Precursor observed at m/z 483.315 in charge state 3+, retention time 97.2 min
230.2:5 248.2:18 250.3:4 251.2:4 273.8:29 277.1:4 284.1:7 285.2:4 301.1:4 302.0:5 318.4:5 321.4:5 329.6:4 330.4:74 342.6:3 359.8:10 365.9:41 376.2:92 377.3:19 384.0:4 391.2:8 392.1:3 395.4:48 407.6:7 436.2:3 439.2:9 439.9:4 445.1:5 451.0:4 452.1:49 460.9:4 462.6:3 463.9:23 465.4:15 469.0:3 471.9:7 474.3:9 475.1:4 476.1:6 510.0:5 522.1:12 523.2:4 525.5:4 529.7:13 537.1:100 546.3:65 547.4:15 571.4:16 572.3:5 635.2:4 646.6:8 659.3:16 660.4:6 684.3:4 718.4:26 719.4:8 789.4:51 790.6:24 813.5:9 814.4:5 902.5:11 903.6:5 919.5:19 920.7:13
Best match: (tmt)-DIIFAIK(ac)K(tmt) - firm
Modifications: a TMT 6/10/11-plex tag on the N-terminus, acetylation on K7 and a TMT 6/10/11-plex tag on K8 | Chemical formula: C64[13C]8H120N12[15N]2O16 | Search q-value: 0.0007 | From protein: Pyruvate dehydrogenase E1 component subunit beta, mitochondrial (PDHB, P11177) | Residues: 348-355 | Observed mass: 1446.923 Da | Residues whose order the peaks leave open: D1-I3
Peak identities:
y_2++	273.8
y_3++	330.4
b_4++	359.8
y_4++	365.9
y_1	376.2
y_1 iso1	377.3
b_5++	395.4
y_5++	439.2
b_6++	452.1
b_7++	537.1
y_2	546.3
y_2 iso1	547.4
b_3	571.4
b_3 iso1	572.3
y_3	659.3
y_3 iso1	660.4
b_4	718.4
b_4 iso1	719.4
b_5	789.4
b_6	902.5
b_6 iso1	903.6

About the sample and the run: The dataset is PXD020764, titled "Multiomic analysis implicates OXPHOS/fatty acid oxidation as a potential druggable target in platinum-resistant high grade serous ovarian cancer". The sample was prepared from Homo sapiens. Sample conditions: material: cells; health: high grade serous ovarian cancer; extract: acetyl-lysine peptide enrichment (acetylome); multiplexed conditions: cell line pairs (platinum-sensitive and resistant), carboplatin 8 h, 24 h or vehicle, plus bridge channel. Protease used: trypsin. Mass spectrometer Orbitrap Fusion, fragmentation CID. Fragments were measured at unit resolution, so match them within 0.5 m/z.